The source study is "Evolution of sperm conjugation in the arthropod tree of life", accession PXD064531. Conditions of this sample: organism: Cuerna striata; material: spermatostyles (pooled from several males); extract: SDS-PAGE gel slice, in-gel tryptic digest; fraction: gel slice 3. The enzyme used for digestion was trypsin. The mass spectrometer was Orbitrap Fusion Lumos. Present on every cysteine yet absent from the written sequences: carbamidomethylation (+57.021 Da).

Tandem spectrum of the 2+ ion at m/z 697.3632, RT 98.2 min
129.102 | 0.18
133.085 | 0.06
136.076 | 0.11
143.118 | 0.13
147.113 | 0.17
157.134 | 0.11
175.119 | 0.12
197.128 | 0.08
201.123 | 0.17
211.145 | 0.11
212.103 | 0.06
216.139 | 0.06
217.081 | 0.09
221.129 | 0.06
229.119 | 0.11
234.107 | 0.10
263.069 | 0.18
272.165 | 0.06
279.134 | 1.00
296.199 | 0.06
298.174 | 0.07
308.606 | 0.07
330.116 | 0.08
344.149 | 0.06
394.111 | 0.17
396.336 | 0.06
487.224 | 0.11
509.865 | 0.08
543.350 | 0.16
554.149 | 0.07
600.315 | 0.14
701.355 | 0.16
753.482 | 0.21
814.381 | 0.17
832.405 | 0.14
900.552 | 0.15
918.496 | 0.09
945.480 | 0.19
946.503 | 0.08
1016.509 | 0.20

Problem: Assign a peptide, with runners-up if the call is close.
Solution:
  SVYHLTMLAVPY 99%

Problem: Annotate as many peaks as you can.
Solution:
imm Y 136.076
int(VP) 197.128
y2 279.134
b4 487.224
b5 600.315
b6 701.355
b7-H2O 814.381
b7 832.405
b8 945.480
b9 1016.509